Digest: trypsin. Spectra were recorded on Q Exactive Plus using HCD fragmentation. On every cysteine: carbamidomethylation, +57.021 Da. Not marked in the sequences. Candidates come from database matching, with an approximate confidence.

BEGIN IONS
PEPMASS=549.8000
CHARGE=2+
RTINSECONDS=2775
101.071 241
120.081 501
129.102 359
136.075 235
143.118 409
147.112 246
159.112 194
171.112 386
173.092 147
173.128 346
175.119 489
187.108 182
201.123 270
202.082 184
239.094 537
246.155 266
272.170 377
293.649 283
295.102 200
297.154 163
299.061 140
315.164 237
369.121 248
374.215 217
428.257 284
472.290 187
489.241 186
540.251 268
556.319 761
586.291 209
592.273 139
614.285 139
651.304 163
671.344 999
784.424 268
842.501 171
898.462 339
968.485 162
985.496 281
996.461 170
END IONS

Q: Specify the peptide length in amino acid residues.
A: 11 residues.

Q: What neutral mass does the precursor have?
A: 1097.585 Da, obtained as 2 × (m/z − 1.00728).

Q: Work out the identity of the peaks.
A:
  175.119 y1
  272.170 y2
  556.319 y6
  784.424 y8
  898.462 y9
  985.496 y10
  201.123 b2
  315.164 b3
  428.257 b4
  671.344 b7
  968.485 y10-NH3
  297.154 b3-H2O
  173.128 a2
  202.082 int. SN

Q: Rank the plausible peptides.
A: LSNLDGAGVPR (confidence 99%)

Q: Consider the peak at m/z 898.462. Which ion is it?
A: m/z: 898.462 | Ion: y9 | Description: the last 9 residues (NLDGAGVPR), charge 1+

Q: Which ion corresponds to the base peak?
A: The ion b7 gives the peak at m/z 671.344; it corresponds to the first 7 residues (LSNLDGA), charge 1+.

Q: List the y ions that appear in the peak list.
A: y1, y2, y6, y8, y9 and y10.